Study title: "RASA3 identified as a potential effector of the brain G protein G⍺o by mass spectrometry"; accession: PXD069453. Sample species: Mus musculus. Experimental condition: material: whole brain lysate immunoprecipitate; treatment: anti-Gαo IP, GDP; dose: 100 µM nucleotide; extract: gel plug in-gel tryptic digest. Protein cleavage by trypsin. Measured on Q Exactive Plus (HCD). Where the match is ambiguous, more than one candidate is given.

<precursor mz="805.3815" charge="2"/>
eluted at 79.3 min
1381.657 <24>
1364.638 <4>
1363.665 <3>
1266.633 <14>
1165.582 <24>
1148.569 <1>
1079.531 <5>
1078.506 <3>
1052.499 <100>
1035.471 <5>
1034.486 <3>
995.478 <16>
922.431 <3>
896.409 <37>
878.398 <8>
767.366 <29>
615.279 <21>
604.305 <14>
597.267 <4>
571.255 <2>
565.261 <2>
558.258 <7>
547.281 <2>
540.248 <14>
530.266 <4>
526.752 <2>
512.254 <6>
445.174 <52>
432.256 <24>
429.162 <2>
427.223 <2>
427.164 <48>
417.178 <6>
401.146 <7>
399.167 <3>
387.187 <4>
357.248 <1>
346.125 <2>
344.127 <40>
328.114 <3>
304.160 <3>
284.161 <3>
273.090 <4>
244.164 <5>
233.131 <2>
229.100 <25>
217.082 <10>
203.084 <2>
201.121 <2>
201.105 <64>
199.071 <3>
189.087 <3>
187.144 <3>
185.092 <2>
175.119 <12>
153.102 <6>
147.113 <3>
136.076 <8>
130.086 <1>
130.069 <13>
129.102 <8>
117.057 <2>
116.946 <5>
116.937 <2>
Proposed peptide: [Delta:H(2)C(2)]-AMDTLGVEYGDKER (90%)
Error: +1.9 ppm
Explained intensity: 86%
From protein: Guanine nucleotide-binding protein G(o) subunit alpha (Gnao1, P18872)
Protein's organism: Mus musculus
Precursor neutral mass: 1608.748 Da
Annotated peaks: 1052.499 (y9), 201.105 (a2), 445.174 (b4), 427.164 (b4-H2O), 344.127 (b3), 896.409 (y7), 767.366 (y6), 229.100 (b2), 1381.657 (y12), 1165.582 (y10), 432.256 (y3), 615.279 (b6), 995.478 (y8), 1266.633 (y11), 604.305 (y5), 540.248 (b5-H2O), 175.119 (y1), 217.082 (int. DT), 878.398 (y7-H2O), 136.076 (Imm-Y), 558.258 (b5), 417.178 (a4), 1035.471 (y9-NH3), 597.267 (b6-H2O), 1364.638 (y12-NH3), 387.187 (int. DTLG), 530.266 (a5), 199.071 (int. DT-H2O), 1034.486 (y9-H2O), 189.087 (int. DT-CO), 304.160 (y2), 526.752 (y9 2+), 547.281 (y4)